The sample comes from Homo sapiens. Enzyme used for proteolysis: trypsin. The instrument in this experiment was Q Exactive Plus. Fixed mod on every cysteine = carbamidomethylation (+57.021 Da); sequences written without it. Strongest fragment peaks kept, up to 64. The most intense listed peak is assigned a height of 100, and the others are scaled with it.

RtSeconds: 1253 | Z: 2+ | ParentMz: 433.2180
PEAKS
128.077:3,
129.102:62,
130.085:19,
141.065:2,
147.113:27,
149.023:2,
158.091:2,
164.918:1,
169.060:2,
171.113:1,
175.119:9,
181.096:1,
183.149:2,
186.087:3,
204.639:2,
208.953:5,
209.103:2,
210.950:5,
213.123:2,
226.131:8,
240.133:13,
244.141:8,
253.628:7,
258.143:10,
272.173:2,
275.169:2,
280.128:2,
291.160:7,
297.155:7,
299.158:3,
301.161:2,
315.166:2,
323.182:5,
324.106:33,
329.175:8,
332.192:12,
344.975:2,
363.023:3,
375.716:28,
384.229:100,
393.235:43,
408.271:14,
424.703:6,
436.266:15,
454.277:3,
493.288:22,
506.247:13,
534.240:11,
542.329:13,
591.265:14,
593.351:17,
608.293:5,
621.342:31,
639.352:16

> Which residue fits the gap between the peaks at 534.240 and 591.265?
Peak-to-peak difference 57.025; matches glycine (G), residue mass 57.021.

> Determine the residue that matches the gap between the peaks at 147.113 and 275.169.
They sit 128.056 apart, and that matches glutamine (Q) (residue mass 128.059).

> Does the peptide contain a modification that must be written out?
Yes. The peptide carries the following: phosphorylation on S2.

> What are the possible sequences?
{"RS[+79.9663]PLGQK": "99%"}

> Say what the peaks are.
129.102 = y1-H2O+; 130.085 = y1-NH3+; 147.113 = y1+; 158.091 = int. GQ-CO; 171.113 = int. LG; 186.087 = int. GQ; 226.131 = b2-H3PO4+; 258.143 = y2-NH3+; 275.169 = y2+; 315.166 = y3-NH3+; 323.182 = b3-H3PO4+; 324.106 = b2+; 332.192 = y3+; 384.229 = parent-H3PO4++; 424.703 = parent-NH3++; 436.266 = b4-H3PO4+; 493.288 = b5-H3PO4+; 506.247 = a4+; 534.240 = b4+; 542.329 = y5+; 591.265 = b5+; 621.342 = b6-H3PO4+

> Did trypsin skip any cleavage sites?
1, located after R1.

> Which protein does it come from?
Protein PMS2CL (PMS2CL, Q68D20), residues 58 to 64; it is shared, with other genes numbering 1.

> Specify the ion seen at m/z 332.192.
The ion y3+ accounts for m/z 332.192: the last 3 residues (GQK), charge 1+.

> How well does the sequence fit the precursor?
Calc. m/z 433.2182, error -0.5 ppm.